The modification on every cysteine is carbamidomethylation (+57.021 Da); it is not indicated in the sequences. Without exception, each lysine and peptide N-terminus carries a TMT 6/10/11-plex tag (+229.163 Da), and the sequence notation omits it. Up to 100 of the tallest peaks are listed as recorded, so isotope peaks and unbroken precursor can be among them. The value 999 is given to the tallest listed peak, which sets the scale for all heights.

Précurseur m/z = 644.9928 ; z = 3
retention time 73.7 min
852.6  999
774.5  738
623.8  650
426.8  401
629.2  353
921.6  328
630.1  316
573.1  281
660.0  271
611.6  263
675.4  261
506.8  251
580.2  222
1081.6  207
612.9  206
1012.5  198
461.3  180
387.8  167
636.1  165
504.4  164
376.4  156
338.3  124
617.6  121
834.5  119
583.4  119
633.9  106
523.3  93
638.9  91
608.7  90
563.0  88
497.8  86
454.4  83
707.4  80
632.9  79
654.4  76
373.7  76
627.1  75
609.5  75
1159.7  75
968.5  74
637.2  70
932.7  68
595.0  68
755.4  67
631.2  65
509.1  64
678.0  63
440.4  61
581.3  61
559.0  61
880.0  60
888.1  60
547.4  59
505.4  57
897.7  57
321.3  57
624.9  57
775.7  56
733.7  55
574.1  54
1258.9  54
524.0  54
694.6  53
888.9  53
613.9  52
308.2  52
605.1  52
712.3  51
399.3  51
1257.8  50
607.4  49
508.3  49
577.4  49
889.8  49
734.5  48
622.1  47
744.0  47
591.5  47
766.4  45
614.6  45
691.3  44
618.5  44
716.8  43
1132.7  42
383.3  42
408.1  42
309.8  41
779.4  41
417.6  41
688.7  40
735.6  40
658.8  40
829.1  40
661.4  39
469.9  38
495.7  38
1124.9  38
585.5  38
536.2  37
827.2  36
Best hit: VAM[+15.9949]AGVFCPTAEAAHR
Confidence in the match: secure, 99%
Other candidates: none
Chemical formula: C80[13C]4H134N23[15N]O24S2
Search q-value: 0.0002
From protein: Zeta toxin (PAPYR_9792, A0ABQ8U7K6)
Organism: Paratrimastix pyriformis
Observed mass: 1931.957 Da
Peak identities: 338.3 y9+++ or b5++, 383.3 y3, 426.8 y8++, 454.4 y4, 461.3 b7++, 497.8 y9-H2O++, 506.8 y9++, 547.4 b3, 580.2 y10++, 583.4 y5, 654.4 y6, 675.4 b5, 755.4 y7, 774.5 b6, 834.5 y8-H2O, 852.6 y8, 880.0 b15++, 921.6 b7, 1012.5 y9, 1081.6 b8

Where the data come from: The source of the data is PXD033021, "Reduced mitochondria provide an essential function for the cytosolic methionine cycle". Source species: Paratrimastix pyriformis. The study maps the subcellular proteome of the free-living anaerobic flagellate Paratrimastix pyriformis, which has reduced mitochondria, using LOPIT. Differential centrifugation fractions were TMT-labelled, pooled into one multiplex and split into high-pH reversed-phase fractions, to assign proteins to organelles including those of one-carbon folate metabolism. Sample details: material: cells; tmt channels: differential centrifugation subcellular fractions (LOPIT). Enzymatic digestion was performed using trypsin. Run on Orbitrap Fusion, fragmented with CID. Fragment m/z values are accurate only to about 0.5.